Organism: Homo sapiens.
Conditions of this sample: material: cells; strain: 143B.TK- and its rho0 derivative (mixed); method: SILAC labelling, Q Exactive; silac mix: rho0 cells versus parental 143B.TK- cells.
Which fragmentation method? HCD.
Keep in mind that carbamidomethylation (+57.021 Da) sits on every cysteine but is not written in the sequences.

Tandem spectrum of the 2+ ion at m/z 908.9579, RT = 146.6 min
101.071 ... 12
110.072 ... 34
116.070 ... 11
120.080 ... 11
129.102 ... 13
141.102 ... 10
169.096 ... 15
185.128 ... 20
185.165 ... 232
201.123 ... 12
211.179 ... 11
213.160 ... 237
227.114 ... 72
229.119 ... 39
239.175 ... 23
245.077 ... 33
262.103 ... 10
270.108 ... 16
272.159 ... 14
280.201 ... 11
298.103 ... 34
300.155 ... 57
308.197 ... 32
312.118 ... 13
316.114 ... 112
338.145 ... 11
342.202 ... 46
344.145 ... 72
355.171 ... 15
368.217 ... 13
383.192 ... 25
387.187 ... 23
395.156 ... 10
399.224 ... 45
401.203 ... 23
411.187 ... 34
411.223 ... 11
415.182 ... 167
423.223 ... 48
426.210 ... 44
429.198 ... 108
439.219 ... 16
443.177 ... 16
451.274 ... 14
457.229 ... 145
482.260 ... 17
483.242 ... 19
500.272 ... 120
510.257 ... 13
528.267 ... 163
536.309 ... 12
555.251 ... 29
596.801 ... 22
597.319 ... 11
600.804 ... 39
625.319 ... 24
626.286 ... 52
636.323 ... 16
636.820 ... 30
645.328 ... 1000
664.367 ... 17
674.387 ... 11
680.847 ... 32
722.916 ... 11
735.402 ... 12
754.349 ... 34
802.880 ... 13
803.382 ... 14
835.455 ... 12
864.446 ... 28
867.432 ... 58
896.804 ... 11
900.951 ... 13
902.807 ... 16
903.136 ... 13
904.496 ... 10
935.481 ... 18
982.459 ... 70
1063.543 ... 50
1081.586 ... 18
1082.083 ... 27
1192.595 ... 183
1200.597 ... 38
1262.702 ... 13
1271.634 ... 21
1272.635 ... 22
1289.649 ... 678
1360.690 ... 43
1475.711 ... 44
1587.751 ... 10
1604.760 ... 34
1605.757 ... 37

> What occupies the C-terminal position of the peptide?
Alanine (A)

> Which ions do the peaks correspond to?
  101.071 imm(Q)
  110.072 imm(H)
  141.102 int. AP-CO
  169.096 int. AP
  185.165 a2
  201.123 int. VE-CO
  213.160 b2
  227.114 y2
  229.119 int. VE
  245.077 int. ED
  298.103 int. EDA-H2O
  308.197 int. PPI
  316.114 int. EDA
  338.145 y3-NH3
  342.202 b3
  344.145 int. VED
  355.171 y3
  415.182 int. VEDA
  423.223 int. PPID
  426.210 y4
  439.219 b4-H2O
  457.229 b4
  500.272 a5
  510.257 b5-H2O
  528.267 b5
  536.309 int. PPIDL
  555.251 y5
  596.801 y11(2+)
  625.319 b6
  626.286 y6
  636.323 y12-H2O(2+)
  636.820 y12-NH3(2+)
  645.328 y12(2+)
  664.367 int. PPIDLQ
  680.847 y13(2+)
  754.349 y7
  802.880 y15(2+)
  803.382 y15(2+) iso1
  835.455 b8
  867.432 y8
  982.459 y9
  1192.595 y11
  1271.634 y12-H2O
  1272.635 y12-H2O iso1
  1289.649 y12
  1360.690 y13
  1475.711 y14
  1604.760 y15
  1605.757 y15 iso1

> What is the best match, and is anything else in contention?
IVEDAPPIDLQAEAQHA, probability 99%

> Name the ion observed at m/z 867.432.
That's y8 at m/z 867.432, in other words the last 8 residues (LQAEAQHA), charge 1+.

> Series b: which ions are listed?
b2, b3, b4, b5, b6 and b8.

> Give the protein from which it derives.
DNA-directed RNA polymerase II subunit RPB2 (POLR2B, P30876), residues 58 to 74.

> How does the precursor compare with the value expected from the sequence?
The theoretical m/z is 908.9574, which gives an error of +0.5 ppm.